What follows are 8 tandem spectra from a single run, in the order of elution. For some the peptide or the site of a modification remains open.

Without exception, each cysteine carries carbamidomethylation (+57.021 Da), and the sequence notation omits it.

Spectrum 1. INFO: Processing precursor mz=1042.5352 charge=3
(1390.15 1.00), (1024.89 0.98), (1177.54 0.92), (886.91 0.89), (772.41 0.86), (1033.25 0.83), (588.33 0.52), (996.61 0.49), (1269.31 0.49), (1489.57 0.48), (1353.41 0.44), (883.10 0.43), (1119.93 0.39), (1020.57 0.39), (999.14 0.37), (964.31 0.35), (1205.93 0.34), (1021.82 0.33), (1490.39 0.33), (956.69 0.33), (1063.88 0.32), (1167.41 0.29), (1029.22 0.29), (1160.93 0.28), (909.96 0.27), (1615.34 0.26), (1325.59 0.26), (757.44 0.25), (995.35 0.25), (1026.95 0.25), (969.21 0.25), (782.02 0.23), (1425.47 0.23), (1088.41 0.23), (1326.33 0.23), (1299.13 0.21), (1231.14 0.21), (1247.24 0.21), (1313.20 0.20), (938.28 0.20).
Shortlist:
  KTMIAAGVPVTPGSEGYISSYEEAVLQAEK 90%
PTMs: none; Error: +6.4 ppm
Assigned peaks:
(1390.15 1.00) "b27++", (1024.89 0.98) "?", (1177.54 0.92) "y22++", (886.91 0.89) "b18++", (772.41 0.86) "b8+", (1033.25 0.83) "?", (588.33 0.52) "y5+", (996.61 0.49) "?", (1269.31 0.49) "?", (1489.57 0.48) "?", (1353.41 0.44) "y12+", (883.10 0.43) "?", (1119.93 0.39) "b22++", (1020.57 0.39) "?", (999.14 0.37) "?", (964.31 0.35) "?", (1205.93 0.34) "?", (1021.82 0.33) "?", (1490.39 0.33) "?", (956.69 0.33) "?", (1063.88 0.32) "?", (1167.41 0.29) "?", (1029.22 0.29) "y19++", (1160.93 0.28) "?", (909.96 0.27) "?", (1615.34 0.26) "?", (1325.59 0.26) "?", (757.44 0.25) "?", (995.35 0.25) "?", (1026.95 0.25) "?", (969.21 0.25) "?", (782.02 0.23) "?", (1425.47 0.23) "b28++", (1088.41 0.23) "?", (1326.33 0.23) "b26++", (1299.13 0.21) "?", (1231.14 0.21) "?", (1247.24 0.21) "?", (1313.20 0.20) "?", (938.28 0.20) "?".

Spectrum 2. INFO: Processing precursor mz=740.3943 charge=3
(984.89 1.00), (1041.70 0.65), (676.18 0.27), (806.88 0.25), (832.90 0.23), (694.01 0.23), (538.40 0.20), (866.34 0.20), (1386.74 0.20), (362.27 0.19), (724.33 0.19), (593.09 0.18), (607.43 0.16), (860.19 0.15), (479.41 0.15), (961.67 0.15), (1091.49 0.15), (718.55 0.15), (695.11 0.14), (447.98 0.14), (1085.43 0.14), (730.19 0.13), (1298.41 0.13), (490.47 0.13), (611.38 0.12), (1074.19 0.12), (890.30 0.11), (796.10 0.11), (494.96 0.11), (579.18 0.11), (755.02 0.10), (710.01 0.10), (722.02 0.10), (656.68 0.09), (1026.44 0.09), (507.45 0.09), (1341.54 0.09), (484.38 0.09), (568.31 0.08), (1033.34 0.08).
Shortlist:
  HIEVQILGDSFGNVVHLGER 90%
PTMs: none; Error: +5.2 ppm
Assigned peaks:
(984.89 1.00) "y18++", (1041.70 0.65) "y19++", (676.18 0.27) "?", (806.88 0.25) "y15++", (832.90 0.23) "?", (694.01 0.23) "y13++", (538.40 0.20) "?", (866.34 0.20) "?", (1386.74 0.20) "y13+", (362.27 0.19) "b3-H2O+", (724.33 0.19) "?", (593.09 0.18) "?", (607.43 0.16) "b5+", (860.19 0.15) "?", (479.41 0.15) "b4+", (961.67 0.15) "?", (1091.49 0.15) "?", (718.55 0.15) "?", (695.11 0.14) "?", (447.98 0.14) "?", (1085.43 0.14) "?", (730.19 0.13) "?", (1298.41 0.13) "?", (490.47 0.13) "?", (611.38 0.12) "y5+", (1074.19 0.12) "?", (890.30 0.11) "?", (796.10 0.11) "b15-H2O++", (494.96 0.11) "?", (579.18 0.11) "?", (755.02 0.10) "?", (710.01 0.10) "?", (722.02 0.10) "?", (656.68 0.09) "?", (1026.44 0.09) "?", (507.45 0.09) "?", (1341.54 0.09) "?", (484.38 0.09) "?", (568.31 0.08) "?", (1033.34 0.08) "?".

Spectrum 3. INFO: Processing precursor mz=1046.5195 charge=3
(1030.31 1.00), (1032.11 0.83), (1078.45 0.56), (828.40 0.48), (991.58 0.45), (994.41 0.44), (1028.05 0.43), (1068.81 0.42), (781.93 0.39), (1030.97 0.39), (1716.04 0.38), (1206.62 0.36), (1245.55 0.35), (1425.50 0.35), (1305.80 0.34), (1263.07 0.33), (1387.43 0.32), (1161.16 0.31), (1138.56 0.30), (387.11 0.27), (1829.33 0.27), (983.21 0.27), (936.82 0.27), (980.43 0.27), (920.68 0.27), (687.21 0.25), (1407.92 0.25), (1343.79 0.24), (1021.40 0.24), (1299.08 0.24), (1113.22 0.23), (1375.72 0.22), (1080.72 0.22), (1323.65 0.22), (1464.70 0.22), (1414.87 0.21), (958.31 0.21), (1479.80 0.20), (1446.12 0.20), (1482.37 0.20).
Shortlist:
  TQWLNGVNGSQLLNDAYNASPTSM(+15.99)TAVLR 60%
Assigned peaks:
(1030.31 1.00) "b19++", (1032.11 0.83) "y19-H2O++", (1078.45 0.56) "y10+", (828.40 0.48) "?", (991.58 0.45) "y9+", (994.41 0.44) "?", (1028.05 0.43) "?", (1068.81 0.42) "?", (781.93 0.39) "?", (1030.97 0.39) "?", (1716.04 0.38) "?", (1206.62 0.36) "?", (1245.55 0.35) "?", (1425.50 0.35) "b27++", (1305.80 0.34) "?", (1263.07 0.33) "?", (1387.43 0.32) "?", (1161.16 0.31) "y22-H2O++", (1138.56 0.30) "?", (387.11 0.27) "y3+", (1829.33 0.27) "?", (983.21 0.27) "?", (936.82 0.27) "?", (980.43 0.27) "?", (920.68 0.27) "y17++", (687.21 0.25) "?", (1407.92 0.25) "?", (1343.79 0.24) "?", (1021.40 0.24) "b19-H2O++", (1299.08 0.24) "?", (1113.22 0.23) "y21++", (1375.72 0.22) "?", (1080.72 0.22) "?", (1323.65 0.22) "?", (1464.70 0.22) "?", (1414.87 0.21) "?", (958.31 0.21) "?", (1479.80 0.20) "?", (1446.12 0.20) "y27-NH3++ or y27-H2O++", (1482.37 0.20) "b28++".

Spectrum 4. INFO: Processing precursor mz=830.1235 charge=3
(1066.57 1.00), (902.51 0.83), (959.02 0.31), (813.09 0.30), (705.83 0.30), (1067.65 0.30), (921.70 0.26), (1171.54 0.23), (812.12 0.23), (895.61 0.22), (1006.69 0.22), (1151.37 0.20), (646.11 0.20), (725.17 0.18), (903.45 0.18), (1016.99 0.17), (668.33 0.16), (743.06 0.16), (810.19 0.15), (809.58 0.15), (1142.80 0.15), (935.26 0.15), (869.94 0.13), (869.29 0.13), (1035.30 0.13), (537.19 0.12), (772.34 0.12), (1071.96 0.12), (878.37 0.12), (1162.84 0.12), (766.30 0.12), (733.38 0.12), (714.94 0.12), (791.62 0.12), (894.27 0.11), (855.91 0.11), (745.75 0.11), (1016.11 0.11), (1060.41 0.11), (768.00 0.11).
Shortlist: unassigned

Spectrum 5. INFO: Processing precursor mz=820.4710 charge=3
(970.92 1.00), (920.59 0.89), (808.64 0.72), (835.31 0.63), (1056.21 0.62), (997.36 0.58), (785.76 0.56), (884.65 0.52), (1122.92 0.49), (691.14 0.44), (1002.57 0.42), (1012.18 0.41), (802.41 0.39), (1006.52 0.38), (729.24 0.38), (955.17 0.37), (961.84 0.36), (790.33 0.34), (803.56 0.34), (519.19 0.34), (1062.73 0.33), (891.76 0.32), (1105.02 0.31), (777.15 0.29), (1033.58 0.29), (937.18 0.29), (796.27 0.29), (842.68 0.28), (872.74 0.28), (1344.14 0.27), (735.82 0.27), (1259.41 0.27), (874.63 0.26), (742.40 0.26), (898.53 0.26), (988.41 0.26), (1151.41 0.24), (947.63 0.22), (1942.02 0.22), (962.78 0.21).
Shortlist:
  TINAFLADINGKAQIVVATAVTTK 90%
PTMs: none; Error: +4.7 ppm
Assigned peaks:
(970.92 1.00) "b19++", (920.59 0.89) "b18++", (808.64 0.72) "?", (835.31 0.63) "b16++", (1056.21 0.62) "b21++", (997.36 0.58) "?", (785.76 0.56) "b15++", (884.65 0.52) "b17++", (1122.92 0.49) "y22++", (691.14 0.44) "y7+", (1002.57 0.42) "y10+", (1012.18 0.41) "?", (802.41 0.39) "?", (1006.52 0.38) "b20++", (729.24 0.38) "b14++", (955.17 0.37) "?", (961.84 0.36) "?", (790.33 0.34) "y8+", (803.56 0.34) "?", (519.19 0.34) "y5+", (1062.73 0.33) "?", (891.76 0.32) "?", (1105.02 0.31) "?", (777.15 0.29) "?", (1033.58 0.29) "?", (937.18 0.29) "?", (796.27 0.29) "?", (842.68 0.28) "?", (872.74 0.28) "?", (1344.14 0.27) "?", (735.82 0.27) "?", (1259.41 0.27) "?", (874.63 0.26) "?", (742.40 0.26) "y15-NH3++ or y15-H2O++", (898.53 0.26) "?", (988.41 0.26) "?", (1151.41 0.24) "?", (947.63 0.22) "?", (1942.02 0.22) "?", (962.78 0.21) "?".

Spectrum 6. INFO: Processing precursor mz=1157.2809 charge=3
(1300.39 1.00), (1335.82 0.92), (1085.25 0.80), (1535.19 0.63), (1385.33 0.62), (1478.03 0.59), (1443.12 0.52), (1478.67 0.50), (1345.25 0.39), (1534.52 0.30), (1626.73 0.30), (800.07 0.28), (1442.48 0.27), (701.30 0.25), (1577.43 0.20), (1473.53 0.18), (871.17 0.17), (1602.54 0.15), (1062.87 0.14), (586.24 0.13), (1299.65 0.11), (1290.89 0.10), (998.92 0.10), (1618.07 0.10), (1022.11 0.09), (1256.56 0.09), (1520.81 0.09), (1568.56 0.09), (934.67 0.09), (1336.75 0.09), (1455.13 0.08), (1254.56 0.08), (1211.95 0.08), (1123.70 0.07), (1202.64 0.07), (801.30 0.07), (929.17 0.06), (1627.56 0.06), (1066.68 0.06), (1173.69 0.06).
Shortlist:
  TDGKLADVAPTMLDLLNVEKPAEMTGESLIVKA 90%
PTMs: none; Error: +3.3 ppm
Assigned peaks:
(1300.39 1.00) "y24++", (1335.82 0.92) "y25++", (1085.25 0.80) "y31+++", (1535.19 0.63) "y29++", (1385.33 0.62) "y26++", (1478.03 0.59) "y28++", (1443.12 0.52) "y27++", (1478.67 0.50) "?", (1345.25 0.39) "y13+", (1534.52 0.30) "?", (1626.73 0.30) "b31++", (800.07 0.28) "b8+", (1442.48 0.27) "?", (701.30 0.25) "b7+", (1577.43 0.20) "b30++", (1473.53 0.18) "y14+", (871.17 0.17) "b9+", (1602.54 0.15) "y15+", (1062.87 0.14) "b20++", (586.24 0.13) "b6+", (1299.65 0.11) "?", (1290.89 0.10) "y24-H2O++", (998.92 0.10) "b19++", (1618.07 0.10) "?", (1022.11 0.09) "?", (1256.56 0.09) "?", (1520.81 0.09) "b29++", (1568.56 0.09) "b30-NH3++ or b30-H2O++", (934.67 0.09) "b18++", (1336.75 0.09) "?", (1455.13 0.08) "b28-H2O++", (1254.56 0.08) "?", (1211.95 0.08) "b23++", (1123.70 0.07) "y32+++", (1202.64 0.07) "b23-H2O++", (801.30 0.07) "?", (929.17 0.06) "?", (1627.56 0.06) "?", (1066.68 0.06) "?", (1173.69 0.06) "?".

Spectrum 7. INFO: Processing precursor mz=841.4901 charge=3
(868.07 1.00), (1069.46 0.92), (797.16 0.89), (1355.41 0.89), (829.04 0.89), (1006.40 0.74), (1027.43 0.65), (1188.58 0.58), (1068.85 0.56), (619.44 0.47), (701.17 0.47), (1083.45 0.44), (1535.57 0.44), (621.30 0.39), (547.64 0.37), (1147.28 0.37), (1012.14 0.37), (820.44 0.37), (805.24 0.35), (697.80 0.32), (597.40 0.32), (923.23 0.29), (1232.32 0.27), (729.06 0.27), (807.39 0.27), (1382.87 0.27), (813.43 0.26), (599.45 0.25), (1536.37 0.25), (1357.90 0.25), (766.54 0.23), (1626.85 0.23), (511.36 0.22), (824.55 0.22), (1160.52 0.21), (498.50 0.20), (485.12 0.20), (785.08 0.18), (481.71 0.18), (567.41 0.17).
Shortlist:
  KEQLLTAIQTLQSLEVIDLPAAK 60%
Assigned peaks:
(868.07 1.00) "?", (1069.46 0.92) "y20++ or b19++", (797.16 0.89) "?", (1355.41 0.89) "?", (829.04 0.89) "?", (1006.40 0.74) "?", (1027.43 0.65) "?", (1188.58 0.58) "b22++", (1068.85 0.56) "?", (619.44 0.47) "?", (701.17 0.47) "?", (1083.45 0.44) "?", (1535.57 0.44) "?", (621.30 0.39) "?", (547.64 0.37) "?", (1147.28 0.37) "?", (1012.14 0.37) "?", (820.44 0.37) "?", (805.24 0.35) "?", (697.80 0.32) "?", (597.40 0.32) "?", (923.23 0.29) "?", (1232.32 0.27) "?", (729.06 0.27) "?", (807.39 0.27) "?", (1382.87 0.27) "?", (813.43 0.26) "y15++", (599.45 0.25) "?", (1536.37 0.25) "?", (1357.90 0.25) "?", (766.54 0.23) "b7-H2O+", (1626.85 0.23) "?", (511.36 0.22) "?", (824.55 0.22) "?", (1160.52 0.21) "?", (498.50 0.20) "?", (485.12 0.20) "?", (785.08 0.18) "?", (481.71 0.18) "?", (567.41 0.17) "?".

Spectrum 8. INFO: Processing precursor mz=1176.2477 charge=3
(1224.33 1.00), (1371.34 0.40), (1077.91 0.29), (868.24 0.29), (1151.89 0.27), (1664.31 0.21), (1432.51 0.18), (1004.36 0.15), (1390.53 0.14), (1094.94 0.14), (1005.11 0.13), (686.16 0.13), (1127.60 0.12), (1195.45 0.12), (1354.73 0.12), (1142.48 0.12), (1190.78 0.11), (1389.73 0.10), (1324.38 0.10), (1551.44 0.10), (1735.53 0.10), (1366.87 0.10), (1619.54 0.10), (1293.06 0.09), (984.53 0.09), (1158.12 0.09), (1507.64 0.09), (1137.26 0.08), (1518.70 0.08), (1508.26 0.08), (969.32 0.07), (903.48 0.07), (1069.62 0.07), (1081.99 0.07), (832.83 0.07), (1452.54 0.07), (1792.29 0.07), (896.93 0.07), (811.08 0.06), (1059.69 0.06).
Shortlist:
  IAIEQAEAANAIEGAVLASDAFFPMNDSVEYAAK 90%
PTMs: none; Error: +6.8 ppm
Assigned peaks:
(1224.33 1.00) "y11+", (1371.34 0.40) "y12+", (1077.91 0.29) "?", (868.24 0.29) "b18++", (1151.89 0.27) "b23++", (1664.31 0.21) "?", (1432.51 0.18) "?", (1004.36 0.15) "?", (1390.53 0.14) "?", (1094.94 0.14) "?", (1005.11 0.13) "b21++", (686.16 0.13) "y12++", (1127.60 0.12) "?", (1195.45 0.12) "b12+", (1354.73 0.12) "?", (1142.48 0.12) "?", (1190.78 0.11) "?", (1389.73 0.10) "?", (1324.38 0.10) "b13+", (1551.44 0.10) "b16+", (1735.53 0.10) "b18+", (1366.87 0.10) "?", (1619.54 0.10) "b31++", (1293.06 0.09) "?", (984.53 0.09) "?", (1158.12 0.09) "?", (1507.64 0.09) "?", (1137.26 0.08) "?", (1518.70 0.08) "?", (1508.26 0.08) "?", (969.32 0.07) "b20++", (903.48 0.07) "?", (1069.62 0.07) "?", (1081.99 0.07) "?", (832.83 0.07) "b17++", (1452.54 0.07) "b15+", (1792.29 0.07) "?", (896.93 0.07) "?", (811.08 0.06) "?", (1059.69 0.06) "?".

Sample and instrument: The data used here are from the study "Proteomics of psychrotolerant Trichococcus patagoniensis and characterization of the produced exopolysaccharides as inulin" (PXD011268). The specimen is from Trichococcus patagoniensis. The study examines cold adaptation in the psychrotolerant bacterium Trichococcus patagoniensis, which grows best at 30 °C but can grow below 0 °C and produces exopolysaccharide in the cold. Proteomes of cells grown at 0 °C and 30 °C were compared in quadruplicate cultures. Each sample was split into 4 gel slices, and the exopolysaccharide was characterised. Proteins were digested with trypsin. Peptides were fragmented with CID and the spectra were recorded on LTQ Orbitrap. Expect fragment mass errors of up to 0.5 m/z.